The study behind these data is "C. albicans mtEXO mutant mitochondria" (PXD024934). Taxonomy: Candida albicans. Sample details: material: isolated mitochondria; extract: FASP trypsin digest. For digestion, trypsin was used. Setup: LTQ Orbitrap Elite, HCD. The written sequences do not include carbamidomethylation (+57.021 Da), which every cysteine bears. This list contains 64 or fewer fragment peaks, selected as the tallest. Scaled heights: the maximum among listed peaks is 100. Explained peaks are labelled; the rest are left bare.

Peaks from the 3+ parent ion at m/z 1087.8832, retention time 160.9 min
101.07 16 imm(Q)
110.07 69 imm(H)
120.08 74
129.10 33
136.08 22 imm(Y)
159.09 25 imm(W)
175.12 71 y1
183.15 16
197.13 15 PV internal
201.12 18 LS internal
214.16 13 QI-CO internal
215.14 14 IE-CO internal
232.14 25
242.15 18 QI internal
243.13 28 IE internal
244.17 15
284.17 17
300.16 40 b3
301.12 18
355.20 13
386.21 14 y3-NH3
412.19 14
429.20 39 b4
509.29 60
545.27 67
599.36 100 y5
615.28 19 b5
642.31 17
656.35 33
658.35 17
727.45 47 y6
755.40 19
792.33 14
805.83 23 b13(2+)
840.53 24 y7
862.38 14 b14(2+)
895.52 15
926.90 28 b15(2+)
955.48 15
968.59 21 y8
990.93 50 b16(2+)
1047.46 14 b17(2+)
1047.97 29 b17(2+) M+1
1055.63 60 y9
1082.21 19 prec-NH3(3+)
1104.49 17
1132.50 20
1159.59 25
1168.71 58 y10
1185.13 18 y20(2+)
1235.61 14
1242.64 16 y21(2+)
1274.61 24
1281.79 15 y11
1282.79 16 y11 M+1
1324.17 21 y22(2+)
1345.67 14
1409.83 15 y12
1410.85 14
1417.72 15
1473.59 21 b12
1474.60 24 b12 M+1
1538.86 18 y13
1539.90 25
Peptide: ADIEWYDHNDVDHLEQILSQLKPVLDR
Assignment confidence: confident
Modifications: none | Formula: C145H221N39O47 | Theoretical neutral mass: 3260.6102 Da | Mass error: +5.4 ppm | Share of listed intensity explained: 62% | Cleavages seen: 17 of 26 | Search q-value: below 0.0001 | Protein: serine C-palmitoyltransferase (CAALFM_CR08640CA, Q5A325) | Protein's organism: Candida albicans